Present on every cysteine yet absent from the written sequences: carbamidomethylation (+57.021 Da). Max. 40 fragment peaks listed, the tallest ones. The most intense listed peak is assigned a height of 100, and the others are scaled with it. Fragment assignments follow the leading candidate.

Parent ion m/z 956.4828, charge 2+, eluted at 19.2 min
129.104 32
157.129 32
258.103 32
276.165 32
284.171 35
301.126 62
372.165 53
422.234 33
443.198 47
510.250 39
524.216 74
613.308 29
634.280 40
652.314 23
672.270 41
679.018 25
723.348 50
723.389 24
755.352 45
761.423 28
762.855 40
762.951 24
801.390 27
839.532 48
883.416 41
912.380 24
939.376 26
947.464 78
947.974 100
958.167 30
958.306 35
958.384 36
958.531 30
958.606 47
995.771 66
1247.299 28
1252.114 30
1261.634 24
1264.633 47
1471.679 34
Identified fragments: 761.423 y6+, 524.216 b5+, 652.314 b6+, 723.348 b7+, 1264.633 b12+, 762.855 b14++, 883.416 b16++, 947.464 precursor-H2O++, 947.974 precursor-NH3++
Candidate: SGNQHKAEVEAIMEQLK
Posterior probability: 90%
Mods: none | Elemental formula: C80H134N24O28S | Calculated mass: 1910.9520 Da | Mass error: -0.5 ppm | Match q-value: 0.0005 | Source protein: Outer dense fiber protein 2 (ODF2, A0A3Q2H439) | Measured neutral mass: 1910.951 Da | Residues the ladder does not order: S1-H5, E8-A11, M13-E14, Q15-L16
Probable co-eluting peptide: YHAAPCNSIYNISFEK (2+, m/z 957.45): 301.126 b2+, 372.165 b3+, 443.198 b4+, 510.250 y4+, 1471.679 y12+

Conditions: Origin (species): Equus caballus. The sample: material: spermatozoa; method: reversed-phase UHPLC, positive ESI, Q-TOF, auto MS/MS, label-free. Cleavage enzyme: trypsin. Fragmentation type: CID.